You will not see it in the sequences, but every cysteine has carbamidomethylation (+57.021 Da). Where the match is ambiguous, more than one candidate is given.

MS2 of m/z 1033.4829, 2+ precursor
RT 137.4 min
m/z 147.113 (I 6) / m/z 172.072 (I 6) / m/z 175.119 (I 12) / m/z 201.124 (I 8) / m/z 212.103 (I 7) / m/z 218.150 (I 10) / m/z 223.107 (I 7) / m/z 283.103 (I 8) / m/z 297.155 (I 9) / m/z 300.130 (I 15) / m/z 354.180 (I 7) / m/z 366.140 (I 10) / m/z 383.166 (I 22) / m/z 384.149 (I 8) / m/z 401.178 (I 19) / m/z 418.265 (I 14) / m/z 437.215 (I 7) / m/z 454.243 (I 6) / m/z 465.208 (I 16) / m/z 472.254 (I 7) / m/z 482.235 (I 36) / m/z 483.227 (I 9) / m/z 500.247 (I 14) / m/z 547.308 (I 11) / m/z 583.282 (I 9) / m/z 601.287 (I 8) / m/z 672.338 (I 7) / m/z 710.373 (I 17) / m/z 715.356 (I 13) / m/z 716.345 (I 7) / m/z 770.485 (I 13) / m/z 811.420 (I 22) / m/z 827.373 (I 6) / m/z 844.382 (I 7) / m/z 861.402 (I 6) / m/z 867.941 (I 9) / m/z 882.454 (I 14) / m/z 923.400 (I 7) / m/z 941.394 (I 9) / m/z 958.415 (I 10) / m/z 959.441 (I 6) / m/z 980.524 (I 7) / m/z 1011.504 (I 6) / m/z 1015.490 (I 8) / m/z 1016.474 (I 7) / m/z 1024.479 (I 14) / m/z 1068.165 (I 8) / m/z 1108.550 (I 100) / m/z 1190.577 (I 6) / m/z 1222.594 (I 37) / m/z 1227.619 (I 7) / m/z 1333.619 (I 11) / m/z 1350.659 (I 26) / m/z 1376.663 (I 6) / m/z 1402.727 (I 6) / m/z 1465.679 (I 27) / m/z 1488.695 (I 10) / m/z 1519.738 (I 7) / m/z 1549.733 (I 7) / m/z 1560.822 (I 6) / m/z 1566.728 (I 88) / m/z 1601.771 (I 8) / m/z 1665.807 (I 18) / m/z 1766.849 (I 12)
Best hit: GNQTVTDQNPEATYESLAK
Probability: 99%
Modified residues: none
Formula: C86H136N24O35
Monoisotopic mass: 2064.9600 Da
Explained intensity: 72%
Order not shown by the fragments: G1-N2, S16-L17
Explained peaks: 147.113 is y1; 172.072 is b2; 201.124 is y2-NH3; 212.103 is int NP; 218.150 is y2; 283.103 is b3-NH3; 300.130 is b3; 383.166 is b4-H2O; 384.149 is b4-NH3; 401.178 is b4; 418.265 is y4; 472.254 is a5; 482.235 is b5-H2O; 500.247 is b5; 547.308 is y5; 583.282 is b6-H2O; 601.287 is b6; 710.373 is y6; 811.420 is y7; 844.382 is b8; 882.454 is y8; 941.394 is b9-NH3; 958.415 is b9; 1011.504 is y9; 1024.479 is prec-H2O²⁺; 1108.550 is y10; 1222.594 is y11; 1333.619 is y12-NH3; 1350.659 is y12; 1465.679 is y13; 1566.728 is y14; 1665.807 is y15; 1766.849 is y16

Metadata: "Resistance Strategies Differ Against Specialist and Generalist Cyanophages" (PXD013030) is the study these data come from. Recorded for this sample: organism: Synechococcus; treatment: cyanophage infection. The proteins underwent trypsin digestion. Instrument and fragmentation method: Q Exactive, HCD.